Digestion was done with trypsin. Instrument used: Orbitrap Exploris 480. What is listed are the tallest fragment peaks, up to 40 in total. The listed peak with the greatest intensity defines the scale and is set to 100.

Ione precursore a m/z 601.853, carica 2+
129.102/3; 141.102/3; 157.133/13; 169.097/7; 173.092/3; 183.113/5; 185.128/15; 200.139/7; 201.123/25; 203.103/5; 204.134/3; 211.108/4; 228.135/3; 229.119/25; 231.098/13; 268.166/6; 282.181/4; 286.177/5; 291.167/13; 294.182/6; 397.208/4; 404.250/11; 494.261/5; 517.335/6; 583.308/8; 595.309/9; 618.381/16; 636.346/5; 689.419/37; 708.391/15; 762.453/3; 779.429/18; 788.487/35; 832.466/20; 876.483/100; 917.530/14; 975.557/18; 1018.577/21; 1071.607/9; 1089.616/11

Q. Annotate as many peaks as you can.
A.
129.102 → y1-18
157.133 → a2
173.092 → internal-AT
183.113 → internal-LS-18
185.128 → b2
201.123 → internal-LS
203.103 → internal-TE-28
204.134 → y2
211.108 → internal-EV-18
229.119 → internal-EV
231.098 → internal-TE
268.166 → b3-18
286.177 → b3
291.167 → y3
397.208 → b4-18
404.250 → y4
517.335 → y5
618.381 → y6
689.419 → y7
788.487 → y8
917.530 → y9
1018.577 → y10
1071.607 → y11-18
1089.616 → y11

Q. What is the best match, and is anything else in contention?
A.
1. LATEVATILSGK | confident, 99%

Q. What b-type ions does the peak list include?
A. b2 and b3.

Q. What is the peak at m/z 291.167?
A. Ion: y3. m/z: 291.167. Corresponds to the last 3 residues (SGK), charge 1+.

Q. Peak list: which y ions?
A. y2, y3, y4, y5, y6, y7, y8, y9, y10 and y11.